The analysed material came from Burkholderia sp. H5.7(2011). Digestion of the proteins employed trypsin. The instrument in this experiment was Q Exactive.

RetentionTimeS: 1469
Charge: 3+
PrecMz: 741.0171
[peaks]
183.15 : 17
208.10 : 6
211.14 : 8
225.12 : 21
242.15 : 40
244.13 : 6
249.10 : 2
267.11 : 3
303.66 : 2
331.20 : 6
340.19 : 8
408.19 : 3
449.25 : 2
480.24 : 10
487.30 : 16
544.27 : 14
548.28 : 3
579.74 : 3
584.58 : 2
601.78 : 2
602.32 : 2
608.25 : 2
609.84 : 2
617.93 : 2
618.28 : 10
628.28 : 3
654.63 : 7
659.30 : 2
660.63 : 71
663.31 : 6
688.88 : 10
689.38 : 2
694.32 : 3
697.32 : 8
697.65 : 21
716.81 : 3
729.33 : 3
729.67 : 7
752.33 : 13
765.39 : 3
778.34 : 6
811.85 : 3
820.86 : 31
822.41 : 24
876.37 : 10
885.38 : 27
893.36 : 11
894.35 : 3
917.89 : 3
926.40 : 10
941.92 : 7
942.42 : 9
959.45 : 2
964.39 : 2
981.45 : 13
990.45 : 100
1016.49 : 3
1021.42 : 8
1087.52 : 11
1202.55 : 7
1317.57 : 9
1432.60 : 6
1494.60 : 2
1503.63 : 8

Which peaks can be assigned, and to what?
y3 = 331.20 | y4 = 487.30 | y5 = 602.32 | y6 = 765.39 | y7 = 822.41 | y8 = 959.45 | y8^2 = 480.24 | y9 = 1016.49 | y10 = 1087.52 | y10^2 = 544.27 | y11 = 1202.55 | y11^2 = 601.78 | y12 = 1317.57 | y12^2 = 659.30 | y13 = 1432.60 | y13^2 = 716.81 | y14 = 1503.63 | y14^2 = 752.33 | y15^2 = 820.86 | y16^2 = 885.38 | y17^2 = 941.92 | y17^3 = 628.28 | y18^2 = 990.45 | y18^3 = 660.63 | b2 = 242.15 | y15-H2O^2 = 811.85 | y16-H2O^2 = 876.37 | y18-H2O^2 = 981.45 | b2-NH3 = 225.12 | int. PI-CO = 183.15 | int. PI = 211.14 | int. EH-H2O = 249.10 | int. EH = 267.11 | int. PIE = 340.19 | int. PIEHA = 548.28 | int. PIEHAD = 663.31 | y17^2 iso1 = 942.42

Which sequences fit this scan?
IQPIEHADDDAGHGYDRPSK (99%)